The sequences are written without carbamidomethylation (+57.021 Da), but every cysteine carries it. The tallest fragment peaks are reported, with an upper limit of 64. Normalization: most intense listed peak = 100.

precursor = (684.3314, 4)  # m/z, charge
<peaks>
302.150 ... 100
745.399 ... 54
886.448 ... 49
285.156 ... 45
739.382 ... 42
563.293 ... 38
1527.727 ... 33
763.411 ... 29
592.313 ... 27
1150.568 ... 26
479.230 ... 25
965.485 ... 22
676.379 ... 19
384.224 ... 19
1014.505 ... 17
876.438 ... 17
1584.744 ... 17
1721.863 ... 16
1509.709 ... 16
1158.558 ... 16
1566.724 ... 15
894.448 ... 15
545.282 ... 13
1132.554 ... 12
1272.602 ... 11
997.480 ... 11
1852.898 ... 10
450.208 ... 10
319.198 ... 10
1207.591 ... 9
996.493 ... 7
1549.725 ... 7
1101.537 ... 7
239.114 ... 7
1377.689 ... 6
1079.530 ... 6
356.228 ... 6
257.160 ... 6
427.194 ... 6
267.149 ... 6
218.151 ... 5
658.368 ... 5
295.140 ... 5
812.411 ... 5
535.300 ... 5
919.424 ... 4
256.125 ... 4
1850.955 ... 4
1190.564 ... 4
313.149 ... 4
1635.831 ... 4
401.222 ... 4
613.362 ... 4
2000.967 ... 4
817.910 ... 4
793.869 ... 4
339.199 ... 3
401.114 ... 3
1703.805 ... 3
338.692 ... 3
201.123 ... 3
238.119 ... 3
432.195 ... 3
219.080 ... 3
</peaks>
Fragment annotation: y2 = 218.15, y3 = 319.20, y4 = 479.23, y5 = 592.31, y6 = 739.38, y7 = 886.45, y8 = 1014.51, y9 = 1101.54, y10 = 1158.56, y11 = 1272.60, y14 = 1527.73, y15 = 1584.74, b2 = 239.11, b5 = 450.21, b6 = 563.29, b7 = 676.38, b7++ = 338.69, b8 = 763.41, b9 = 894.45, b10 = 965.49, b11 = 1079.53, b12 = 1150.57, b13 = 1207.59, y2-NH3 = 201.12, y8-H2O = 996.49, y8-NH3 = 997.48, y14-H2O = 1509.71, y15-H2O = 1566.72, b5-H2O = 432.20, b6-H2O = 545.28, b7-H2O = 658.37, b8-H2O = 745.40, b9-H2O = 876.44, b12-H2O = 1132.55, b13-NH3 = 1190.56, a6 = 535.30, int(SM) = 219.08, int(TGPG) = 313.15, int(PGTNG) = 427.19
Suggested sequence: HTGPGILSMANAGPGTNGSQFFLCTAK, probability 99%
PTMs: only the fixed ones | Calculated monoisotopic mass: 2733.3003 Da | Precursor error: -1.4 ppm | Explained intensity: 69% | Backbone bonds with an ion: 20 of 26 | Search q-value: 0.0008 | Protein match: Peptidyl-prolyl cis-trans isomerase (NEMVEDRAFT_v1g237586, A7SXN2) | Species: Nematostella vectensis

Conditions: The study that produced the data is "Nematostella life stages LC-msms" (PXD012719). The sample was taken from Nematostella vectensis. The peptides result from digestion with trypsin. For these measurements the instrument was Q Exactive. Fragment m/z values are singly charged equivalents where a charge could be assigned, and as recorded otherwise.